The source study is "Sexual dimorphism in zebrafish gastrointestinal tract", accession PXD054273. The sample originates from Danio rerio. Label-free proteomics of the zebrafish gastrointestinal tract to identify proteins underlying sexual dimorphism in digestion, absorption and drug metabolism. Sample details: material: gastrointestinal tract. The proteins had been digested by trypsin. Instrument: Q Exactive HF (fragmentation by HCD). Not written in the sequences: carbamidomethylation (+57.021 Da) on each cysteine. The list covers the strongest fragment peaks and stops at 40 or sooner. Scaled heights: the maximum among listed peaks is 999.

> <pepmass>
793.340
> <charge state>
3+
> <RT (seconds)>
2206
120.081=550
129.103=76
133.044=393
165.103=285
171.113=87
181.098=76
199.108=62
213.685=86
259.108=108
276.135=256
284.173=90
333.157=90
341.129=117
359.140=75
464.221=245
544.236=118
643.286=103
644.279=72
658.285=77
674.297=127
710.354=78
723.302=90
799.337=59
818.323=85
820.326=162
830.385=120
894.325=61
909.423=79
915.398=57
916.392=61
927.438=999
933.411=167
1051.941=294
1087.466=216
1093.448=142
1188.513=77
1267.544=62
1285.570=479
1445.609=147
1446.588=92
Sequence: FQGPTCEICPTCPGVCTEHK
Match confidence: 0.99
Mods: only the fixed ones | Formula: C98H152N28O33S4 | Monoisotopic mass: 2376.9959 Da
Fragment matches: Imm-F 120.08, y1-H2O 129.10, Imm-C(cam) 133.04, int(PT-CO) 171.11, int(PT-H2O) 181.10, int(PT) 199.11, b2-NH3 259.11, b2 276.14, y2 284.17, b3 333.16, int(PTC-H2O) 341.13, int(PTC) 359.14, y8^2+ 464.22, y9^2+ 544.24, y11^2+ 643.29, y5 674.30, y12^2+ 723.30, b7 820.33, y7 830.39, y8-H2O 909.42, b8-H2O 915.40, b8-NH3 916.39, y8 927.44, b8 933.41, y18^2+ 1051.94, y9 1087.47, b9 1093.45, y10 1188.51, y11-H2O 1267.54, y11 1285.57, y12 1445.61